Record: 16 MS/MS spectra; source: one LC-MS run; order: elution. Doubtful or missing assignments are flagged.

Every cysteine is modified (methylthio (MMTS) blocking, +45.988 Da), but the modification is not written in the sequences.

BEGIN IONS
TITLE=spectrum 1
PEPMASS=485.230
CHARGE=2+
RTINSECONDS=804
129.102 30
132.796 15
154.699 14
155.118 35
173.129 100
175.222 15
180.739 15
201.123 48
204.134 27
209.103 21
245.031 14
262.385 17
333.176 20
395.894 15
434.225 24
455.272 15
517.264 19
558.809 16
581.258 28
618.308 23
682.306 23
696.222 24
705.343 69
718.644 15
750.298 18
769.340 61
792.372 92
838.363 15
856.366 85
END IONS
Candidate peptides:
* LSSTM[+15.9949]TEGK, probability 99%
Cleavages seen: 7 of 8
Specificity: one end was not made by the enzyme
Ions assigned: 204.134 y2 +GK; 333.176 y3 +E; 434.225 y4 +T; 581.258 y5 +M[+15.9949]; 682.306 y6 +T; 769.340 y7 +S; 856.366 y8 +S; 201.123 b2 +LS; 129.102 y1-H2O; 209.103 y4-NH3^2+; 517.264 y5-CH4SO; 618.308 y6-CH4SO; 705.343 y7-CH4SO; 792.372 y8-CH4SO; 838.363 y8-H2O; 173.129 a2

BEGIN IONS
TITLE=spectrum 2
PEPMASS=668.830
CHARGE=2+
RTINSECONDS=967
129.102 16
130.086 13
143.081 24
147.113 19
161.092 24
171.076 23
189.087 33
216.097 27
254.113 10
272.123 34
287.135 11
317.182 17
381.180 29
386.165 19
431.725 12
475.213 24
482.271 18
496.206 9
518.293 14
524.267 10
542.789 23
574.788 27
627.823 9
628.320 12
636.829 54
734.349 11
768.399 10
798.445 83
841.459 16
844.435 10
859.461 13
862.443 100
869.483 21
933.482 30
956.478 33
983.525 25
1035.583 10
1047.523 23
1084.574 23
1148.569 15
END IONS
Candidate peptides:
* STTNAPIRN[+0.9840]SM[+15.9949]K, probability 99%
Cleavages seen: 7 of 11
Ions assigned: 147.113 y1 +K; 381.180 y3 +SM[+15.9949]; 496.206 y4 +N[+0.9840]; 862.443 y7 +PIR; 431.725 y7^2+; 933.482 y8 +A; 1047.523 y9 +N; 524.267 y9^2+; 1148.569 y10 +T; 574.788 y10^2+; 189.087 b2 +ST; 475.213 b5 +TNA; 841.459 b8 +PIR; 956.478 b9 +N[+0.9840]; 129.102 y1-H2O; 130.086 y1-NH3; 317.182 y3-CH4SO; 798.445 y7-CH4SO; 844.435 y7-H2O; 869.483 y8-CH4SO; 983.525 y9-CH4SO; 1084.574 y10-CH4SO; 542.789 y10-CH4SO^2+; 171.076 b2-H2O; 272.123 b3-H2O; 386.165 b4-H2O; 161.092 a2; 636.829 prec-CH4SO^2+; 216.097 TN internal; 287.135 TNA internal; 482.271 PIRN[+0.9840] internal

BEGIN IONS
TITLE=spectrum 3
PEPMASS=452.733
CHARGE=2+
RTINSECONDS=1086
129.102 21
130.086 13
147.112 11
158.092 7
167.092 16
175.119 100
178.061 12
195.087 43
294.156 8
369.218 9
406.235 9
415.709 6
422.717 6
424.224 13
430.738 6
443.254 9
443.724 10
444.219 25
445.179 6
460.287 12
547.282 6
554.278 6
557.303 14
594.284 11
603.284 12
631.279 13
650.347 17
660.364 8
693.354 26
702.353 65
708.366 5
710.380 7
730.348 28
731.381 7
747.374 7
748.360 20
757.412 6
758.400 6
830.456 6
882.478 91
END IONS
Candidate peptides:
* GHVESVVR, carrying a sodium ion in place of a proton (+21.982 Da) at an undetermined site, probability 90%
Ions assigned: 175.119 y1 +R; 460.287 y4 +SVV; 710.380 y6 +VE[+21.9819]; 424.224 y7^2+ +H; 195.087 b2 +GH; 294.156 b3 +V; 445.179 b4 +E[+21.9819]; 631.279 b6 +SV; 730.348 b7 +V; 158.092 y1-NH3; 594.284 y5-NH3; 693.354 y6-NH3; 415.709 y7-NH3^2+; 167.092 a2; 603.284 a6; 702.353 a7; 443.724 prec-H2O^2+; 444.219 prec-NH3^2+

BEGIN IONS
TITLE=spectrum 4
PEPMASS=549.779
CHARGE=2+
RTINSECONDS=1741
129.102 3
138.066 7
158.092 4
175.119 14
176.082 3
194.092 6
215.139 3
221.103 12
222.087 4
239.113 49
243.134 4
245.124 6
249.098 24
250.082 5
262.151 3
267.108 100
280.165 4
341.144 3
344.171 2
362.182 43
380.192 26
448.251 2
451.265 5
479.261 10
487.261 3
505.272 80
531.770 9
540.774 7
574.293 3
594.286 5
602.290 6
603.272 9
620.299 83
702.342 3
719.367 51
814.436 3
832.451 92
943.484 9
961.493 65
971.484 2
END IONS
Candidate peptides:
* HELVN[+0.9840]GSVSR, probability 99%
Cleavages seen: 8 of 9
Ions assigned: 175.119 y1 +R; 262.151 y2 +S; 448.251 y4 +SV; 505.272 y5 +G; 620.299 y6 +N[+0.9840]; 719.367 y7 +V; 832.451 y8 +L; 961.493 y9 +E; 267.108 b2 +HE; 380.192 b3 +L; 479.261 b4 +V; 594.286 b5 +N[+0.9840]; 158.092 y1-NH3; 245.124 y2-NH3; 487.261 y5-H2O; 602.290 y6-H2O; 603.272 y6-NH3; 702.342 y7-NH3; 814.436 y8-H2O; 943.484 y9-H2O; 249.098 b2-H2O; 362.182 b3-H2O; 239.113 a2; 451.265 a4; 540.774 prec-H2O^2+; 215.139 EL-CO internal; 243.134 EL internal

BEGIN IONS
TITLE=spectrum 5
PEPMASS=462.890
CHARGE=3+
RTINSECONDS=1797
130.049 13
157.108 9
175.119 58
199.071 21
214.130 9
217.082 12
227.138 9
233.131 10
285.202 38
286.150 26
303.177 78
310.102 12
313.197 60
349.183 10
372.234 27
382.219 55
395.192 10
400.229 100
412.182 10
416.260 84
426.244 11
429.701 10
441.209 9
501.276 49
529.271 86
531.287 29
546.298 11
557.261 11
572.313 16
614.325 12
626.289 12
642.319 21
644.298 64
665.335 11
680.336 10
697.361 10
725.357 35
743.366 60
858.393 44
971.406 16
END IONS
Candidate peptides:
* RGVSEDET[-18.0106]DIQR, probability 85%
* other, probability 15%
Cleavages seen: 10 of 11
Ions assigned: 175.119 y1 +R; 303.177 y2 +Q; 416.260 y3 +I; 531.287 y4 +D; 614.325 y5 +T[-18.0106]; 743.366 y6 +E; 858.393 y7 +D; 429.701 y7^2+; 214.130 b2 +RG; 313.197 b3 +V; 400.229 b4 +S; 529.271 b5 +E; 644.298 b6 +D; 971.406 b9 +ET[-18.0106]D; 157.108 y1-H2O; 286.150 y2-NH3; 725.357 y6-H2O; 382.219 b4-H2O; 626.289 b6-H2O; 285.202 a3; 372.234 a4; 501.276 a5; 199.071 T[-18.0106]D internal; 217.082 SE internal

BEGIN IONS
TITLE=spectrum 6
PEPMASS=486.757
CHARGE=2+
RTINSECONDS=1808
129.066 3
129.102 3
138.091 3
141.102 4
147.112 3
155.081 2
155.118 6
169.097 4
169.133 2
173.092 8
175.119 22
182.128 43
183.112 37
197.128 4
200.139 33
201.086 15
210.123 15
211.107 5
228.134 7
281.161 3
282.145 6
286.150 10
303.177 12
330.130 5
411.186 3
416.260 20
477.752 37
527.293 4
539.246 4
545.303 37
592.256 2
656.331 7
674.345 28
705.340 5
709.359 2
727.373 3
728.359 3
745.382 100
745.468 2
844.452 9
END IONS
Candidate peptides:
* QVAEEIQR, probability 99%
Cleavages seen: 7 of 7
Specificity: one end was not made by the enzyme
Ions assigned: 175.119 y1 +R; 303.177 y2 +Q; 416.260 y3 +I; 545.303 y4 +E; 674.345 y5 +E; 745.382 y6 +A; 844.452 y7 +V; 228.134 b2 +QV; 286.150 y2-NH3; 527.293 y4-H2O; 656.331 y5-H2O; 727.373 y6-H2O; 728.359 y6-NH3; 210.123 b2-H2O; 211.107 b2-NH3; 281.161 b3-H2O; 282.145 b3-NH3; 411.186 b4-NH3; 539.246 b5-H2O; 200.139 a2; 477.752 prec-H2O^2+; 173.092 AE-CO internal; 201.086 AE internal; 330.130 AEE internal

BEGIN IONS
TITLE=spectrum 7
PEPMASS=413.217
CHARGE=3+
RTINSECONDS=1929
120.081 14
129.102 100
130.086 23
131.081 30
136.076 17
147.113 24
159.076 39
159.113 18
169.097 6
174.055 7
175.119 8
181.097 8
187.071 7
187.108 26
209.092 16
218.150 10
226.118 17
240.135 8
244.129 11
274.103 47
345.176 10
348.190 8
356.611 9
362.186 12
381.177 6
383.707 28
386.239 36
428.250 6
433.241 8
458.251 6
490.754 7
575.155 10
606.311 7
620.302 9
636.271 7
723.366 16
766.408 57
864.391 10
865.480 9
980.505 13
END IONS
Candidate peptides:
* VSADVAT[-18.0106]PEPAAK, probability 60%
* VSADVATPE[-18.0106]PAAK, probability 30%
Too few site-determining ions to place the modification firmly.
Protein match: Uncharacterized protein (AXG93_4486s1110, A0A176W938)
Protein's organism: Marchantia polymorpha
Ions assigned (top candidate): 147.113 y1 +K; 218.150 y2 +A; 386.239 y4 +PA; 348.190 y7^2+ +T[-18.0106]PE; 766.408 y8 +A; 383.707 y8^2+; 865.480 y9 +V; 433.241 y9^2+; 980.505 y10 +D; 490.754 y10^2+; 187.108 b2 +VS; 723.366 b8; 129.102 y1-H2O; 130.086 y1-NH3; 169.097 b2-H2O; 240.135 b3-H2O; 159.113 a2; 131.081 SA-CO internal; 159.076 SA internal; 181.097 T[-18.0106]P internal; 187.071 AD internal; 274.103 SAD internal; 381.177 AT[-18.0106]PE internal

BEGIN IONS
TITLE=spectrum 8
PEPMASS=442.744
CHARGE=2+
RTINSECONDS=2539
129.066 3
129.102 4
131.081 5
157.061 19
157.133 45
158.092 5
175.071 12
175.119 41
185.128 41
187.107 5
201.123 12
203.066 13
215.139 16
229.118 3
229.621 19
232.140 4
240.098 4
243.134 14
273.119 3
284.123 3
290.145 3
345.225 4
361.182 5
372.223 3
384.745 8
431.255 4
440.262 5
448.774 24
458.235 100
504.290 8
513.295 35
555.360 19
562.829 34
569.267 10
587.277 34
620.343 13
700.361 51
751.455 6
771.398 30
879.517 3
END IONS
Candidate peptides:
* LAIEPADR, probability 99%
Cleavages seen: 7 of 7
Specificity: one end was not made by the enzyme
Ions assigned: 175.119 y1 +R; 290.145 y2 +D; 361.182 y3 +A; 458.235 y4 +P; 229.621 y4^2+; 587.277 y5 +E; 700.361 y6 +I; 771.398 y7 +A; 185.128 b2 +LA; 158.092 y1-NH3; 273.119 y2-NH3; 569.267 y5-H2O; 157.133 a2; 215.139 IE-CO internal; 243.134 IE internal; 284.123 PAD internal

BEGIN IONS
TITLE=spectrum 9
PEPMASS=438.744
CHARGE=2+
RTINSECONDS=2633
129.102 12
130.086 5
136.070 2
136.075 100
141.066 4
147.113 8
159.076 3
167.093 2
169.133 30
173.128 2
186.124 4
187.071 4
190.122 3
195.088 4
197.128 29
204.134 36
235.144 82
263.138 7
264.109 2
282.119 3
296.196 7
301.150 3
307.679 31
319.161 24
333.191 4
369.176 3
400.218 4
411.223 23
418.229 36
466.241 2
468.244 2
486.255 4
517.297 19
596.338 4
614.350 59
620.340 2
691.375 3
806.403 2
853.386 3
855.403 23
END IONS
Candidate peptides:
* YVPVVDGK, probability 99%
Cleavages seen: 6 of 7
Protein match: ADP,ATP carrier protein (AXG93_3491s1200, A0A176VMV4)
Protein's organism: Marchantia polymorpha
Ions assigned: 147.113 y1 +K; 204.134 y2 +G; 319.161 y3 +D; 418.229 y4 +V; 517.297 y5 +V; 614.350 y6 +P; 307.679 y6^2+; 263.138 b2 +YV; 129.102 y1-H2O; 130.086 y1-NH3; 186.124 y2-H2O; 301.150 y3-H2O; 400.218 y4-H2O; 596.338 y6-H2O; 235.144 a2; 169.133 VP-CO internal; 197.128 VP internal; 296.196 VPV internal; 411.223 PVVD internal; 468.244 PVVDG internal; 136.075 imm(Y)

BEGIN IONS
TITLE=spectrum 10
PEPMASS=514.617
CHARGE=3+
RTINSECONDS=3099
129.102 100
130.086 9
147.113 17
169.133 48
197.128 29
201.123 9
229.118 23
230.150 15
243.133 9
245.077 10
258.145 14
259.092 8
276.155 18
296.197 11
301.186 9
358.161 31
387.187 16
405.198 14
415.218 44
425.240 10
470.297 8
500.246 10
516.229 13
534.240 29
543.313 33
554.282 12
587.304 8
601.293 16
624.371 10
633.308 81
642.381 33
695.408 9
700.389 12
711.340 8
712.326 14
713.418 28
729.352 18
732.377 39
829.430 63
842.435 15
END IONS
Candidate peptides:
* ATKLEVAPVVEEEK, probability 99%
Cleavages seen: 10 of 13
Protein match: Biotin carboxyl carrier protein of acetyl-CoA carboxylase (AXG93_3932s1090, A0A176VKB0)
Protein's organism: Marchantia polymorpha
Specificity: one end was not made by the enzyme
Ions assigned: 147.113 y1 +K; 276.155 y2 +E; 405.198 y3 +E; 534.240 y4 +E; 633.308 y5 +V; 732.377 y6 +V; 829.430 y7 +P; 415.218 y7^2+; 301.186 b3 +ATK; 543.313 b5 +LE; 642.381 b6 +V; 713.418 b7 +A; 129.102 y1-H2O; 130.086 y1-NH3; 258.145 y2-H2O; 387.187 y3-H2O; 516.229 y4-H2O; 624.371 b6-H2O; 695.408 b7-H2O; 169.133 PV-CO internal; 197.128 PV internal; 201.123 EV-CO internal; 229.118 EV internal; 230.150 TK internal; 243.133 LE internal; 259.092 EE internal; 296.197 PVV internal; 358.161 VEE internal; 425.240 PVVE internal; 470.297 KLEV internal; 554.282 PVVEE internal

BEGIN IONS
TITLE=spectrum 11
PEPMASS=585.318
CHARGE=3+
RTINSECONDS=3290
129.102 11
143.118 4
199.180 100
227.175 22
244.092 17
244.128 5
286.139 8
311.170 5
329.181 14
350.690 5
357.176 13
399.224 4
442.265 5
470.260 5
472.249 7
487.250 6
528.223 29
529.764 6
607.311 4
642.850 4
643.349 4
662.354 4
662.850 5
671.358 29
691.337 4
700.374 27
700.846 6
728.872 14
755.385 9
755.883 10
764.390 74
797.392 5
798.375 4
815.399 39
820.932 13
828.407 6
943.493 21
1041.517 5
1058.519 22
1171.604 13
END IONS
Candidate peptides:
* LIADGLLDKN[+0.9840]GRPNEK, probability 99%
Cleavages seen: 12 of 15
Ions assigned: 487.250 y4; 244.128 y4^2+; 643.349 y5 +R; 700.374 y6 +G; 350.690 y6^2+; 815.399 y7 +N[+0.9840]; 943.493 y8 +K; 472.249 y8^2+; 1058.519 y9 +D; 529.764 y9^2+; 1171.604 y10 +L; 642.850 y11^2+ +L; 671.358 y12^2+ +G; 728.872 y13^2+ +D; 764.390 y14^2+ +A; 820.932 y15^2+ +I; 227.175 b2 +LI; 470.260 b5 +ADG; 129.102 y1-H2O; 797.392 y7-H2O; 798.375 y7-NH3; 662.354 y12-H2O^2+; 662.850 y12-NH3^2+; 755.385 y14-H2O^2+; 755.883 y14-NH3^2+; 199.180 a2; 442.265 a5; 244.092 NE internal; 286.139 DGL internal; 357.176 IADG internal; 399.224 DGLL internal

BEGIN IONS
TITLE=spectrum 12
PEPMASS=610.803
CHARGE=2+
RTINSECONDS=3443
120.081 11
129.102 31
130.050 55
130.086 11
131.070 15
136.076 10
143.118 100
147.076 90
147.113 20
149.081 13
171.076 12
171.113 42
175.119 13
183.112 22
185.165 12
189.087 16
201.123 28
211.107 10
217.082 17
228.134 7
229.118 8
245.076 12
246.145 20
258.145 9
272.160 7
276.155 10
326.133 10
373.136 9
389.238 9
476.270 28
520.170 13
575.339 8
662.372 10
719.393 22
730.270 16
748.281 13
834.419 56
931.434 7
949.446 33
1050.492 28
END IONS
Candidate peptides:
* GLTDN[+0.9840]GSVSLEK, probability 99%
Cleavages seen: 10 of 11
Protein match: Protein kinase domain-containing protein (AXG93_1629s1070, A0A176WDN2)
Protein's organism: Marchantia polymorpha
Ions assigned: 147.113 y1 +K; 276.155 y2 +E; 389.238 y3 +L; 476.270 y4 +S; 575.339 y5 +V; 662.372 y6 +S; 719.393 y7 +G; 834.419 y8 +N[+0.9840]; 949.446 y9 +D; 1050.492 y10 +T; 171.113 b2 +GL; 272.160 b3 +T; 129.102 y1-H2O; 130.086 y1-NH3; 258.145 y2-H2O; 931.434 y9-H2O; 143.118 a2; 183.112 SL-H2O internal; 189.087 TD-CO internal; 201.123 SL internal; 217.082 TD internal

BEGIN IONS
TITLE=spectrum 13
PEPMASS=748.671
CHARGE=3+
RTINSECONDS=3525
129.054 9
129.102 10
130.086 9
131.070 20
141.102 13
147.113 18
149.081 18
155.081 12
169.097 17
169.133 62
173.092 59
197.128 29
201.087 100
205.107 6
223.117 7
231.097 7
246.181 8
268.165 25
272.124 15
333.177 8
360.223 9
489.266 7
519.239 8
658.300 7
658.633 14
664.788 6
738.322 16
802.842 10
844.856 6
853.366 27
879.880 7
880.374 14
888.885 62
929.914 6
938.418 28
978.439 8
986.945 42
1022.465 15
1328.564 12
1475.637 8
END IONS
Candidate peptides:
* AEAPVATEFGSNNSTQEENVK + a sodium ion in place of a proton (+21.982 Da) (site open), probability 90%
Protein match: Uncharacterized protein (AXG93_163s1270, A0A176VCA7)
Protein's organism: Marchantia polymorpha
Ions assigned: 147.113 y1 +K; 246.181 y2 +V; 360.223 y3 +N; 489.266 y4 +E; 1328.564 y12; 664.788 y12^2+; 1475.637 y13 +F; 738.322 y13^2+; 802.842 y14^2+ +E; 853.366 y15^2+ +T; 888.885 y16^2+ +A; 938.418 y17^2+ +V; 986.945 y18^2+ +P; 658.300 y18^3+; 1022.465 y19^2+ +A; 201.087 b2 +AE; 272.124 b3 +A; 129.102 y1-H2O; 130.086 y1-NH3; 844.856 y15-NH3^2+; 879.880 y16-H2O^2+; 880.374 y16-NH3^2+; 929.914 y17-NH3^2+; 978.439 y18-NH3^2+; 173.092 a2; 141.102 AP-CO internal; 169.097 AP internal; 169.133 PV-CO internal; 197.128 PV internal; 231.097 TE internal; 268.165 APV internal; 658.633 y18^3+ M+1

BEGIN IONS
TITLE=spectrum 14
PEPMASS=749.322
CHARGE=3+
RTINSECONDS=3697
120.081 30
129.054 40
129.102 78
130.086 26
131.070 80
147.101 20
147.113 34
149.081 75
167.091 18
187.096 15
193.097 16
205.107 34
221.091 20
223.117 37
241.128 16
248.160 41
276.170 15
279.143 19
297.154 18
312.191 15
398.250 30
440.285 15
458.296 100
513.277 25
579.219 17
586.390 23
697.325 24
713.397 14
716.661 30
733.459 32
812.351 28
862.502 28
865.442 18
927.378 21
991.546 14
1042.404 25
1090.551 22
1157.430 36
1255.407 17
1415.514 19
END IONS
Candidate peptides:
* RQLDS[+79.9663]DDDDDEEFKPLTK, probability 98%
Cleavages seen: 9 of 17
Ions assigned: 147.113 y1 +K; 248.160 y2 +T; 458.296 y4 +PL; 586.390 y5 +K; 733.459 y6 +F; 862.502 y7 +E; 991.546 y8 +E; 398.250 b3 +RQL; 513.277 b4 +D; 1255.407 b10; 129.102 y1-H2O; 130.086 y1-NH3; 440.285 y4-H2O; 697.325 b6-H3PO4; 812.351 b7-H3PO4; 927.378 b8-H3PO4; 1042.404 b9-H3PO4; 1157.430 b10-H3PO4; 579.219 b10-H3PO4^2+; 1415.514 b12-H3PO4; 716.661 prec-H3PO4^3+; 276.170 FK internal; 312.191 PLT internal; 120.081 imm(F)

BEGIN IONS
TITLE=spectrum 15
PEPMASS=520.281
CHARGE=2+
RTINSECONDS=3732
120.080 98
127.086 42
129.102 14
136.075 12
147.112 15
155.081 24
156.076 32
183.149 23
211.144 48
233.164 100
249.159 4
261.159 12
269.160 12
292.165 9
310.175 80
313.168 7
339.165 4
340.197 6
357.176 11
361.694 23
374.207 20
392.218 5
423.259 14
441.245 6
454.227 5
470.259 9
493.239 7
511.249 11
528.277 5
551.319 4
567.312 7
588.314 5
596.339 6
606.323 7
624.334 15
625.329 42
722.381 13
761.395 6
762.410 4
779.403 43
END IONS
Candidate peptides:
* FIGPPSTAIH, probability 99%
Cleavages seen: 8 of 9
Protein match: Methylcrotonoyl-CoA carboxylase subunit alpha, mitochondrial (AXG93_3437s1140, A0A176W0T2)
Protein's organism: Marchantia polymorpha
Specificity: one end was not made by the enzyme
Ions assigned: 156.076 y1 +H; 269.160 y2 +I; 340.197 y3 +A; 441.245 y4 +T; 528.277 y5 +S; 625.329 y6 +P; 313.168 y6^2+; 722.381 y7 +P; 361.694 y7^2+; 779.403 y8 +G; 261.159 b2 +FI; 761.395 y8-H2O; 233.164 a2; 127.086 GP-CO internal; 155.081 GP internal; 339.165 GPPS internal; 357.176 PSTA internal; 454.227 PPSTA internal; 470.259 PSTAI internal; 567.312 PPSTAI internal; 120.080 imm(F)

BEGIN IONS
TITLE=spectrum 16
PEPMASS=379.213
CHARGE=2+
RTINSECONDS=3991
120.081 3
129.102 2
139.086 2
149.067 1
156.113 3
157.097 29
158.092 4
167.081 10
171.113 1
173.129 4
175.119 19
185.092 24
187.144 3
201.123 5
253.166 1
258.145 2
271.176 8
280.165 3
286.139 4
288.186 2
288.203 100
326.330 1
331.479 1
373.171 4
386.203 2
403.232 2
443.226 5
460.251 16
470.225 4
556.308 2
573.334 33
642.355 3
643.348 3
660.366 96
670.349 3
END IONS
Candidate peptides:
* PSLGDLR, probability 99%
Cleavages seen: 6 of 6
Specificity: one end was not made by the enzyme
Ions assigned: 175.119 y1 +R; 288.203 y2 +L; 403.232 y3 +D; 460.251 y4 +G; 573.334 y5 +L; 660.366 y6 +S; 185.092 b2 +PS; 470.225 b5 +LGD; 158.092 y1-NH3; 271.176 y2-NH3; 386.203 y3-NH3; 443.226 y4-NH3; 556.308 y5-NH3; 642.355 y6-H2O; 167.081 b2-H2O; 280.165 b3-H2O; 157.097 a2; 171.113 LG internal; 173.129 SL-CO internal; 201.123 SL internal; 258.145 SLG internal; 286.139 LGD internal; 373.171 SLGD internal

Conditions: Organism(s): Marchantia polymorpha. Digest: trypsin. Instrument = Orbitrap Exploris 480; fragmentation = HCD.